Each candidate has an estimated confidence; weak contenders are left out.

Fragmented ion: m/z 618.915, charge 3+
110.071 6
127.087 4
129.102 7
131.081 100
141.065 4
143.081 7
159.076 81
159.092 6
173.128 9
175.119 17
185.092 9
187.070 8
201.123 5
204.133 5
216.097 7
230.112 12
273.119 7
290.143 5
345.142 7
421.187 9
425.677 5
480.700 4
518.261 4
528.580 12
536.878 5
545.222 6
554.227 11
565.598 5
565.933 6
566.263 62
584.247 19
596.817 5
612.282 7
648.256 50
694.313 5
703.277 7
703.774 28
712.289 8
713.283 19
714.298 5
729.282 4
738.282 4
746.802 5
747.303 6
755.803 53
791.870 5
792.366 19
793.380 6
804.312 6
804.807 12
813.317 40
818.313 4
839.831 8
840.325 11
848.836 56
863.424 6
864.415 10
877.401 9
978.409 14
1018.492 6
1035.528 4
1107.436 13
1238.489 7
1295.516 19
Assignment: SAADSQGMEQHEYMDR
Est. probability: 99%
Other possibilities: n/a
PTMs: none; Monoisotopic mass: 1853.7309 Da; Matched intensity: 74%; Bonds covered: 14 of 15; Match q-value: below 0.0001; Protein: Ragulator complex protein LAMTOR1 (LAMTOR1, Q6IAA8); Position in protein: 69-84; Peptide ends: one end was not made by the enzyme
What each peak is: 110.071 [immonium H]; 131.081 [a2]; 141.065 [b2-H2O]; 143.081 [internal AA]; 159.076 [b2]; 175.119 [y1]; 187.070 [internal AD]; 216.097 [internal SQ]; 230.112 [b3]; 273.119 [y2-NH3]; 290.143 [y2]; 345.142 [b4]; 421.187 [y3]; 425.677 [y6++]; 480.700 [y7-H2O++]; 545.222 [y8-H2O++]; 554.227 [y8++]; 584.247 [y4]; 648.256 [y10++]; 703.277 [y11-H2O++]; 703.774 [y11-NH3++]; 712.289 [y11++]; 713.283 [y5]; 746.802 [y12-H2O++]; 747.303 [y12-H2O++ isotope]; 755.803 [y12++]; 804.312 [y13-H2O++]; 804.807 [y13-NH3++]; 813.317 [y13++]; 839.831 [y14-H2O++]; 840.325 [y14-NH3++]; 848.836 [y14++]; 978.409 [y7]; 1107.436 [y8]; 1238.489 [y9]; 1295.516 [y10]

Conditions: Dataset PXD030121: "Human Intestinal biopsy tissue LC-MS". The specimen is from Homo sapiens. Sample details: material: colon biopsy tissue; clinical group: severe ulcerative colitis; treatment: none (no infliximab history). The protein sample was treated with trypsin for digestion. MS instrument: Orbitrap Exploris 480 | fragmentation: HCD.